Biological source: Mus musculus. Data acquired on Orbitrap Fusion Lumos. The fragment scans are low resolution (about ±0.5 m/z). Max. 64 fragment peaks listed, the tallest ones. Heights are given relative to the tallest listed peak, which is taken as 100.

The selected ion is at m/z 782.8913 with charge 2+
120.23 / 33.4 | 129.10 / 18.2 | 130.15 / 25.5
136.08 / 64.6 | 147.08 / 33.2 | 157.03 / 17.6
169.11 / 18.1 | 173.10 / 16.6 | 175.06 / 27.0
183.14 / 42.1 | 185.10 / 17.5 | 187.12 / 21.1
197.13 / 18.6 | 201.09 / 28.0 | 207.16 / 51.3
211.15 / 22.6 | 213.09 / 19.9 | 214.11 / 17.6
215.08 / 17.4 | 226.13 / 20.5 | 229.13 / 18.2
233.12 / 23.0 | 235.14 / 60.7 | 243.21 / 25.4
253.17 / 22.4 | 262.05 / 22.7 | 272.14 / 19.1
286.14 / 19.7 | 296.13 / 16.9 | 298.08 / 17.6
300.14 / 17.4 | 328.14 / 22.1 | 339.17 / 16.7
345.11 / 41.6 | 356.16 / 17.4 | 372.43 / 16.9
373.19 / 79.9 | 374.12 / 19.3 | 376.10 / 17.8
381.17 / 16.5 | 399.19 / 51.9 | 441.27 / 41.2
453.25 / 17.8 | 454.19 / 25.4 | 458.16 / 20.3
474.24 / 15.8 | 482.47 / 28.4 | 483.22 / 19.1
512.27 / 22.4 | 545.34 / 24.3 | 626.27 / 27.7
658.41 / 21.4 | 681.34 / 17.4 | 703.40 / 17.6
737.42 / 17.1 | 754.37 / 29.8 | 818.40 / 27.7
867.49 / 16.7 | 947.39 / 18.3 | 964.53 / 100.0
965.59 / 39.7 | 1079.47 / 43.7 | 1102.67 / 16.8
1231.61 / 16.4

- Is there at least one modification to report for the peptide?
  Yes. Mods: ammonia loss on the N-terminus.

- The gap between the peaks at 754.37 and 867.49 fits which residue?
  The separation is 113.12, consistent with leucine or isoleucine (L/I) at residue mass 113.08.

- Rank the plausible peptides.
    [Ammonia-loss]-QNFIDPLQNLHDK (secure, 99%)

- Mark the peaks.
  147.08 -> y1, 262.05 -> y2, 399.19 -> y3, 512.27 -> y4, 626.27 -> y5, 754.37 -> y6, 867.49 -> y7, 964.53 -> y8, 1079.47 -> y9, 226.13 -> b2, 373.19 -> b3, 129.10 -> y1-H2O, 381.17 -> y3-H2O, 356.16 -> b3-NH3, 681.34 -> b6-NH3, 345.11 -> a3, 458.16 -> a4, 120.23 -> F immonium, 374.12 -> b3 isotope, 965.59 -> y8 isotope

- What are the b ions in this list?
  b2 and b3.